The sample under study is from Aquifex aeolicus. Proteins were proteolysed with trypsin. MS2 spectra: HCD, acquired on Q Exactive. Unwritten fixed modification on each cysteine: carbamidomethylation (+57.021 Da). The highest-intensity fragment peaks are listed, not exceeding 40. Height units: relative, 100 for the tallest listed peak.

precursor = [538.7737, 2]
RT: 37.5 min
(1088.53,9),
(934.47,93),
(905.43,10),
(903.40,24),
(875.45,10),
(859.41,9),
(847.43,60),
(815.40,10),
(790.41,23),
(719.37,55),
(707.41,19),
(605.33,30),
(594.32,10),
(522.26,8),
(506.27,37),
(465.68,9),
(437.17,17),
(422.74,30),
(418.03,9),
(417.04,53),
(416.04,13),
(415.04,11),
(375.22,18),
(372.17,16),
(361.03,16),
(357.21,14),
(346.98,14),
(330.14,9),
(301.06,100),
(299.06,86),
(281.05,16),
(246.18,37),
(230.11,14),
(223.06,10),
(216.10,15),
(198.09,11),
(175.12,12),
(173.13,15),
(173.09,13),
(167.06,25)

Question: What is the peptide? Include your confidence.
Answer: AASGANVMEVK 99%

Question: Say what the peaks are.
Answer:
int(ASG-H2O)	198.09
int(ASG)	216.10
b3	230.11
y2	246.18
int(SGAN)	330.14
y3-H2O	357.21
y3	375.22
y4	506.27
y5	605.33
y6	719.37
y7	790.41
y8	847.43
y9	934.47